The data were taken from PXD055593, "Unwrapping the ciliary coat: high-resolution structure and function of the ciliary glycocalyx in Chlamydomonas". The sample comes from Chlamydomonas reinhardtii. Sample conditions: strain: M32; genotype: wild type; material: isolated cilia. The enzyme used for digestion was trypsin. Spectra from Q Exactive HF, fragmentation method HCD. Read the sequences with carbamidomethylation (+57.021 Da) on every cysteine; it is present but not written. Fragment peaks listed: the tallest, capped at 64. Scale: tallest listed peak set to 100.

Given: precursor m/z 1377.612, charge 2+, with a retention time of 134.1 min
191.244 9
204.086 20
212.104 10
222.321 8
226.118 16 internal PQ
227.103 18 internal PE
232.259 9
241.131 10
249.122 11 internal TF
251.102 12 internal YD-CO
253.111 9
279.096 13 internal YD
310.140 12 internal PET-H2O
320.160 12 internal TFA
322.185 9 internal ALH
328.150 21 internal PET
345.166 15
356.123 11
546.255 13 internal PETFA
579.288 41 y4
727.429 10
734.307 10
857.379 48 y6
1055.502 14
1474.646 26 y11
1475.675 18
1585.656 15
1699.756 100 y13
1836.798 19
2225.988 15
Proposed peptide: GSDPETFALHPQPLEYDYDQFER - fairly confident
Mods: none
Chemical formula: C124H172N30O42
Calculated mass: 2753.2245 Da
Explained intensity: 64%
Protein match: Uncharacterized protein (CHLRE_14g611100v5, A0A2K3CX87)
Observed mass: 2753.209 Da
Residues the ladder does not order: G1-H10, P11-Q12, P13-D17, Y18-D19, Q20-R23